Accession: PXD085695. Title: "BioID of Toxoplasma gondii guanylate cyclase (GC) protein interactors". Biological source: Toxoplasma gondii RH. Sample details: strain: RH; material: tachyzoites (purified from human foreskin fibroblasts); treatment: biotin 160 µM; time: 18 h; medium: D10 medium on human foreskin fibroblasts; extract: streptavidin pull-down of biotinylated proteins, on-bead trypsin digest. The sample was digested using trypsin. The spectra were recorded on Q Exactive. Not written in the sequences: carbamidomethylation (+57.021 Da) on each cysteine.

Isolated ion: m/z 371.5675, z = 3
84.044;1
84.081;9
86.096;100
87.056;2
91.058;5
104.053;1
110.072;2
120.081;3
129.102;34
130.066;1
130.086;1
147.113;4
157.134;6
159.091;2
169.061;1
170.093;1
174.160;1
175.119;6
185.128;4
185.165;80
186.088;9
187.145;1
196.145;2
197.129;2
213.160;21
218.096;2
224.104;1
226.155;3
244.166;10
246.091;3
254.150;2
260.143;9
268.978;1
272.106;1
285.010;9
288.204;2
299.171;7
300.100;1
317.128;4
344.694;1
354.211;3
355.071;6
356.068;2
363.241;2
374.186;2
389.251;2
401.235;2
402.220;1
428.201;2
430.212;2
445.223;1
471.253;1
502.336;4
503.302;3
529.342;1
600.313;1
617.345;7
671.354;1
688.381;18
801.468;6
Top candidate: VIVLANMKPK
Estimated probability: 0.99
PTMs: none
Calculated mass: 1111.6787 Da
Explained intensity: 83%
Bond coverage: 7 of 9
Neutral mass: 1111.681 Da
Fragment matches:
m/z 86.096: imm L/I
m/z 185.165: a2
m/z 129.102: y1-H2O
m/z 213.160: b2
m/z 688.381: y6
m/z 244.166: y2
m/z 186.088: int. AN
m/z 260.143: int. MK
m/z 84.081: imm K-NH3
m/z 617.345: y5
m/z 299.171: int. LAN
m/z 157.134: int. LA-CO
m/z 801.468: y7
m/z 317.128: int. ANM
m/z 185.128: int. LA
m/z 147.113: y1
m/z 226.155: y2-H2O
m/z 503.302: y4
m/z 246.091: int. NM
m/z 87.056: imm N
m/z 430.212: int. LANM
m/z 218.096: int. NM-CO
m/z 374.186: int. NMK
m/z 401.235: y7^2
m/z 600.313: y5-NH3
m/z 671.354: y6-NH3
m/z 130.086: y1-NH3
m/z 104.053: imm M
m/z 344.694: y6^2
m/z 445.223: int. ANMK